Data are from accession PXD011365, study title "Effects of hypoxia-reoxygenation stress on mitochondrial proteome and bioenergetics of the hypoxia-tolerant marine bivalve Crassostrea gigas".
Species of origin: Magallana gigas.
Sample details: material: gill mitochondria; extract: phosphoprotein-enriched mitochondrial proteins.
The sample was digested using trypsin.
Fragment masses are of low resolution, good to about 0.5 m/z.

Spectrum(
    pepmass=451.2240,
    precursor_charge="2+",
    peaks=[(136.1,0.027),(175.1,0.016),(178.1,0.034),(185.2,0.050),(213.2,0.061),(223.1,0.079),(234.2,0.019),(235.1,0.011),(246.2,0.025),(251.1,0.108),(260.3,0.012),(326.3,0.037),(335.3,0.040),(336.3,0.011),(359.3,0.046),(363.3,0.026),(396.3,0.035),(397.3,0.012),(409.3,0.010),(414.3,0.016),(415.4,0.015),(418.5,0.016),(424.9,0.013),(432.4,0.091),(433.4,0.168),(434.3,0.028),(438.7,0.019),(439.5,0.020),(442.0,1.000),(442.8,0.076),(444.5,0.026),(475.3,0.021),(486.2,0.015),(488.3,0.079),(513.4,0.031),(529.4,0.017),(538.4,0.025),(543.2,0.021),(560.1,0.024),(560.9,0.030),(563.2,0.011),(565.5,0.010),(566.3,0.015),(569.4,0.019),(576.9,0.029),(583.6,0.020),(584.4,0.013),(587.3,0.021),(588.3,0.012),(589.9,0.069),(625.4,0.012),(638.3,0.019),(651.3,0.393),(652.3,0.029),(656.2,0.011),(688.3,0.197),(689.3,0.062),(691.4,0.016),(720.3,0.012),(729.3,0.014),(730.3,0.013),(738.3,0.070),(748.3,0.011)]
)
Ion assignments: a2 223.1 | y2 246.2 | b2 251.1 | y5^2 326.3 | y3 359.3 | b3-18 396.3 | b3-18 13C 397.3 | p-18^2 442.0 | y4 488.3 | b4 543.2 | y5 651.3 | y5 13C 652.3 | y6 738.3
Top candidate: YSYELAR
Match confidence: 0.99
Monoisotopic mass: 900.4341 Da; Precursor error: -0.8 ppm; Share of listed intensity explained: 55%; Observed mass: 900.433 Da